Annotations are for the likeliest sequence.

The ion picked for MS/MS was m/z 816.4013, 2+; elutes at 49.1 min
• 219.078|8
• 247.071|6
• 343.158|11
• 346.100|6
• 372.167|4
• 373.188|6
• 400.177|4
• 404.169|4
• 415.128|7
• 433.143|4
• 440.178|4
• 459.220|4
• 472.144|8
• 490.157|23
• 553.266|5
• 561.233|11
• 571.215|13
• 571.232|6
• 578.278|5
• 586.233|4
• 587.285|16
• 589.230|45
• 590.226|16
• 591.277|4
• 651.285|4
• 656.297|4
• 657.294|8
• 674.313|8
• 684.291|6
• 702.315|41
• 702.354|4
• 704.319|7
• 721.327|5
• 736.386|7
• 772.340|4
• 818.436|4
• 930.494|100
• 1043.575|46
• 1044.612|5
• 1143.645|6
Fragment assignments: 736.386 y6, 930.494 y8 +PP, 1043.575 y9 +I, 247.071 b2 +DM, 433.143 b4 +AD, 490.157 b5 +G, 589.230 b6 +V, 702.315 b7 +I, 415.128 b4-H2O, 472.144 b5-H2O, 571.215 b6-H2O, 684.291 b7-H2O, 219.078 a2, 561.233 a6, 674.313 a7, 343.158 internal ADGV, 459.220 internal PDFV
Best match: DMADGVIPPDFVIDK
Match probability: 90%
Mods: none | Molecular formula: C73H114N16O24S | Calculated mass: 1630.7913 Da | Backbone bonds with an ion: 6 of 14 | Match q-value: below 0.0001 | Species: Caulobacter vibrioides

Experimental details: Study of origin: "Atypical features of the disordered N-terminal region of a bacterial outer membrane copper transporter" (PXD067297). The sample derives from Caulobacter vibrioides NA1000. Sample conditions: strain: NA1000; medium: PYE. Proteins were proteolysed with trypsin. Instrument for these spectra: timsTOF Pro.